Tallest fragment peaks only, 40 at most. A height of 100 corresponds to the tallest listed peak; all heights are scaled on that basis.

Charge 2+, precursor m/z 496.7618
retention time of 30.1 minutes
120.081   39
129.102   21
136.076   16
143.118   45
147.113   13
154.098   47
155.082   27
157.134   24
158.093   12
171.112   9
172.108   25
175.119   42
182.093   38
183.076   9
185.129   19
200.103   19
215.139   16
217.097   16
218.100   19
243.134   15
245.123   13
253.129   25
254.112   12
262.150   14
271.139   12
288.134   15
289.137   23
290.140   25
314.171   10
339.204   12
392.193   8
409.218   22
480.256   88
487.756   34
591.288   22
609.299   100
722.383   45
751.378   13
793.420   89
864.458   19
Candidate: QAALEAFSR - 99%
Molecular formula: C43H69N13O14
Calculated monoisotopic mass: 991.5087 Da
Bond coverage: 8 of 8
Observed mass: 991.509 Da
Order not shown by the fragments: none
Ion assignments: 175.119 = y(1), 262.150 = y(2), 409.218 = y(3), 480.256 = y(4), 609.299 = y(5), 722.383 = y(6), 793.420 = y(7), 864.458 = y(8), 200.103 = b(2), 271.139 = b(3), 158.093 = y(1)-NH3, 245.123 = y(2)-NH3, 392.193 = y(3)-NH3, 591.288 = y(5)-H2O, 182.093 = b(2)-H2O, 183.076 = b(2)-NH3, 253.129 = b(3)-H2O, 254.112 = b(3)-NH3, 172.108 = a(2), 487.756 = precursor-H2O++, 157.134 = AL-CO internal, 185.129 = AL internal, 215.139 = LE-CO internal, 243.134 = LE internal, 314.171 = ALE internal, 120.081 = imm(F)

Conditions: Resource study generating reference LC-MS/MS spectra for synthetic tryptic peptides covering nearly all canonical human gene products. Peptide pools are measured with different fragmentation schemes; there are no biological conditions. The sample: run type: standard. MS2 fragmentation method: HCD. The peptides are synthetic standards.